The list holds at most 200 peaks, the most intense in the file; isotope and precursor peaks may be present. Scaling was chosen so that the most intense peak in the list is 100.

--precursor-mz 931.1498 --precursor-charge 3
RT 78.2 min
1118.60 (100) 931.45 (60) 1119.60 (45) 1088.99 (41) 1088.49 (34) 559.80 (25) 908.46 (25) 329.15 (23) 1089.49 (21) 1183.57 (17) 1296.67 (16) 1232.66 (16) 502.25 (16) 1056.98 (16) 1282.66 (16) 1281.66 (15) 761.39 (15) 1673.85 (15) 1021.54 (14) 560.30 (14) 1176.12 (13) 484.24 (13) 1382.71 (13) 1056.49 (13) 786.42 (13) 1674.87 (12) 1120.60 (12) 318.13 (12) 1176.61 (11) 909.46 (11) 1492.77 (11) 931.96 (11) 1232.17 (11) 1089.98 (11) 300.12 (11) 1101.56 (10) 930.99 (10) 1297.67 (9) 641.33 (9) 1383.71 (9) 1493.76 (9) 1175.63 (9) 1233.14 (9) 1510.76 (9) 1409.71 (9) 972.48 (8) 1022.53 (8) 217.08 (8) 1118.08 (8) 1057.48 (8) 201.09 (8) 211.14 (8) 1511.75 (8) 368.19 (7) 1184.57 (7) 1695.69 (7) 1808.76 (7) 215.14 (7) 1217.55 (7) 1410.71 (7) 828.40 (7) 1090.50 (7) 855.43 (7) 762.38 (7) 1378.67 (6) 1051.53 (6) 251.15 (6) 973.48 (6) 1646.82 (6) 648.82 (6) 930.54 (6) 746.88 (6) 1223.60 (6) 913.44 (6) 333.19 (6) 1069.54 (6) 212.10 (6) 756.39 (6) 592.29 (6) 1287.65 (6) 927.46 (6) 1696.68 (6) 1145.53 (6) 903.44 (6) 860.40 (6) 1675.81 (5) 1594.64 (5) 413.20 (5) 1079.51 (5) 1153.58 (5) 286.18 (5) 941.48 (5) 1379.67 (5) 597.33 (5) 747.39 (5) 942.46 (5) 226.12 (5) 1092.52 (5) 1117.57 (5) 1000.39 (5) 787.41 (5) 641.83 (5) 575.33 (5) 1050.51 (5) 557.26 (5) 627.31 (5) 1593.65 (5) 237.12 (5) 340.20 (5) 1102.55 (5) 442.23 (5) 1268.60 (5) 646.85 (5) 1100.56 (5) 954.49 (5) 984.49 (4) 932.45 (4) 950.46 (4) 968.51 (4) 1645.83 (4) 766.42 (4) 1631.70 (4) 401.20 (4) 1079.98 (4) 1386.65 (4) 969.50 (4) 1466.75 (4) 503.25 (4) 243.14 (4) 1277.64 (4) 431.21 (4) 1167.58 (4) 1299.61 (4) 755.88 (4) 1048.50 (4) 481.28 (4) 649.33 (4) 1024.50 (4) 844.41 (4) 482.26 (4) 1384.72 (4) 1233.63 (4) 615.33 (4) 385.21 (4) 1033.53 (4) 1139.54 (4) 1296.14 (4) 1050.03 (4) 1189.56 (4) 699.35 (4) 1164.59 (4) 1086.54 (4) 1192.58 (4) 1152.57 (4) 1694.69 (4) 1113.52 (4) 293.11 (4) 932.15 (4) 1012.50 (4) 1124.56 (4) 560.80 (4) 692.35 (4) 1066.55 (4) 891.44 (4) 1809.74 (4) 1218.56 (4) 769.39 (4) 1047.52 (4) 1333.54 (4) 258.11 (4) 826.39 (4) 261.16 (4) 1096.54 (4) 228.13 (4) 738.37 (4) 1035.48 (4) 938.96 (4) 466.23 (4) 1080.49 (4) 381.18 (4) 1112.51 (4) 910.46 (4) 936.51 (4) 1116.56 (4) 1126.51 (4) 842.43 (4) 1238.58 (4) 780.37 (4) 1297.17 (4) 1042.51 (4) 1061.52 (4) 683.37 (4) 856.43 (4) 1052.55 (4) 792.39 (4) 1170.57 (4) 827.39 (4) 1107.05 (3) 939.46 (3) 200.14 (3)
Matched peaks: 1118.60 -> y9; 1119.60 -> y9 M+1; 559.80 -> y9 2+; 908.46 -> y7; 329.15 -> b3; 1183.57 -> b11; 1296.67 -> b12; 1232.66 -> y21 2+ M+1; 1282.66 -> y10 M+1; 1281.66 -> y10; 761.39 -> y6; 1673.85 -> b15; 1021.54 -> y8; 560.30 -> y9 2+ M+1; 1382.71 -> y11; 1120.60 -> y9 M+2; 909.46 -> y7 M+1; 1492.77 -> b14-H2O; 1232.17 -> y21 2+; 1101.56 -> y9-NH3; 1297.67 -> b12 M+1; 641.33 -> y10 2+; 1383.71 -> y11 M+1; 1175.63 -> y20 2+; 1510.76 -> b14; 1409.71 -> b13; 1118.08 -> y19 2+; 201.09 -> b2; 211.14 -> internal-PL; 215.14 -> internal-LT; 1410.71 -> b13 M+1; 855.43 -> b8; 1051.53 -> b10-NH3; 648.82 -> b12 2+; 746.88 -> b14-H2O 2+; 333.19 -> y2; 756.39 -> b14 2+ M+1; 592.29 -> b11 2+; 1287.65 -> y22-NH3 2+; 747.39 -> b14-H2O 2+ M+1; 641.83 -> y10 2+ M+1; 575.33 -> y4; 557.26 -> b5; 442.23 -> b4; 1100.56 -> b20-NH3 2+; 243.14 -> internal-NK; 755.88 -> b14 2+; 649.33 -> b12 2+ M+1; 1384.72 -> y11 M+2; 560.80 -> y9 2+ M+2; 891.44 -> y7-NH3; 258.11 -> internal-EQ; 856.43 -> b8 M+1
Candidates, best first:
1. AEQLDGLQRGDLLTYPLFGENKWK [very high]
PTMs: none; Chemical formula: C127H195N33O38; Precursor error: -2.3 ppm; Matched intensity: 40%; Backbone bonds with an ion: 15 of 23; Protein's organism: Mus musculus

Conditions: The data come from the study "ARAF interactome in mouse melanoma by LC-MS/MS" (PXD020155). In terms of species, the sample is from Mus musculus. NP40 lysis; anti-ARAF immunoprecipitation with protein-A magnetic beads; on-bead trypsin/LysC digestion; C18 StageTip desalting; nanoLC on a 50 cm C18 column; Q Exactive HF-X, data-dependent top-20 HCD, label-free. The proteins were cleaved with trypsin. Fragment spectra were generated by HCD and measured on Q Exactive HF-X.